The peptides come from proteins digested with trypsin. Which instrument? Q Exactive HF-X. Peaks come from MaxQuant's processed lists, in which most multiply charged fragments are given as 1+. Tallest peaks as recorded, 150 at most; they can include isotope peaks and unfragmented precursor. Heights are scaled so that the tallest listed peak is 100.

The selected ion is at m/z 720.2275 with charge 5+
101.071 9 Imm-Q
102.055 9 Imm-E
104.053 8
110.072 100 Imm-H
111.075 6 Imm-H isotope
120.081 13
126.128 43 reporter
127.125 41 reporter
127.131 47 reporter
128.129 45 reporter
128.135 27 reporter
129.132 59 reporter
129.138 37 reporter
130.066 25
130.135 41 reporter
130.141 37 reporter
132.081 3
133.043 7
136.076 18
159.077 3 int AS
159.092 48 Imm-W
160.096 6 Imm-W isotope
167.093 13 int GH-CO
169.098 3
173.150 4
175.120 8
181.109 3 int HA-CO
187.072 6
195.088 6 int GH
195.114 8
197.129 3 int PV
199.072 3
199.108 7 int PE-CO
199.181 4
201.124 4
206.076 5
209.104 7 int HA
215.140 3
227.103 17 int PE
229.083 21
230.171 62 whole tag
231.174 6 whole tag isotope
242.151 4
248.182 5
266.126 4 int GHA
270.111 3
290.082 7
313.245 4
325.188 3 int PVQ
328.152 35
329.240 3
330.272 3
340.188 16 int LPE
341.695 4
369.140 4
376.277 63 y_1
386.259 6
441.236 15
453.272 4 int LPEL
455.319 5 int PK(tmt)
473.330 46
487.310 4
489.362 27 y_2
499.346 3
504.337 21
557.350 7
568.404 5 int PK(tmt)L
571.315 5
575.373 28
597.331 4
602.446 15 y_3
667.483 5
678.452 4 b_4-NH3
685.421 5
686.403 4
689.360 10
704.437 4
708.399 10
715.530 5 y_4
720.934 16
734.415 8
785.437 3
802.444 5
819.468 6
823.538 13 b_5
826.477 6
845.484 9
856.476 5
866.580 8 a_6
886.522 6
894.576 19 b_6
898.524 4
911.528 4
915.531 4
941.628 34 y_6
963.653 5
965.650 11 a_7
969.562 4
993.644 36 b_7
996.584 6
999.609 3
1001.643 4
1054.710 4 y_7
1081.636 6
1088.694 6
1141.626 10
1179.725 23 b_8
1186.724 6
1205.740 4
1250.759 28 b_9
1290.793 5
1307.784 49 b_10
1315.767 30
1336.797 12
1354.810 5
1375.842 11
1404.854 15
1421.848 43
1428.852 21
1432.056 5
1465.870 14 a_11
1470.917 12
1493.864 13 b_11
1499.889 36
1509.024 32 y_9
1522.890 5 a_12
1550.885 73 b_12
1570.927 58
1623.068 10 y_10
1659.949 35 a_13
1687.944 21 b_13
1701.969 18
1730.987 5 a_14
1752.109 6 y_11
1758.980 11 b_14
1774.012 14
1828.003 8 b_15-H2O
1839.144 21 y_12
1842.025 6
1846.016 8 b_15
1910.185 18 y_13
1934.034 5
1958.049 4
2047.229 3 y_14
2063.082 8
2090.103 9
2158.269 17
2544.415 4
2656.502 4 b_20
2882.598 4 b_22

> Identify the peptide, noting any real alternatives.
(tmt)-RIPVQAVWAGWGHASENPK(tmt)LPELLLK(tmt)
P(correct): 99%
Runners-up: none in contention

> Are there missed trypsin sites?
Missed cleavage count: 2; located after R1 and K19.

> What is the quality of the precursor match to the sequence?
Expected m/z 720.2265; deviation +1.3 ppm.

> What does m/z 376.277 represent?
The peak at m/z 376.277 is assigned to y_1, which represents the last residue (K), charge 1+.